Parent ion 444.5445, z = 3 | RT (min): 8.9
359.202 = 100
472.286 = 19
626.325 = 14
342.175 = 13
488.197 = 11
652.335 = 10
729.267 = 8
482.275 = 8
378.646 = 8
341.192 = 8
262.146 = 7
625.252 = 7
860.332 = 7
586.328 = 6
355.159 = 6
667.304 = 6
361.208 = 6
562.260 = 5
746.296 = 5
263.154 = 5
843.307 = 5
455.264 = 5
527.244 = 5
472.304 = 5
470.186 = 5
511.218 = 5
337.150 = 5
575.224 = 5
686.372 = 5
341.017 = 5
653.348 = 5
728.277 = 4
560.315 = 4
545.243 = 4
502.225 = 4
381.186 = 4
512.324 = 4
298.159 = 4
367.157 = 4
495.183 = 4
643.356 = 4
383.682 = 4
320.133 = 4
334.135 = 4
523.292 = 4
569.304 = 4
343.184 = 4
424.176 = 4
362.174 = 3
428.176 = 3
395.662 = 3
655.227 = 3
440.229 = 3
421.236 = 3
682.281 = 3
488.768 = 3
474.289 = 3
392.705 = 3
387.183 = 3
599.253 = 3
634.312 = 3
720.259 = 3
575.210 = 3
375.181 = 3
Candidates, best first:
- DEKDSNGNLPSR	very high, 99%
Precursor mass error: +0.3 ppm
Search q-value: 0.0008
What each peak is: y3-H2O 341.19; y3-NH3 342.18; b3-H2O 355.16; y3 359.20; y4-NH3 455.26; b4-H2O 470.19; y4 472.29; b4 488.20; y5-NH3 569.30; b5 575.22; y5 586.33; y6-NH3 626.33; y6 643.36; b7-H2O 728.28; b7-NH3 729.27; b7 746.30; b8-NH3 843.31; b8 860.33

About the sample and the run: Instrument: timsTOF Pro.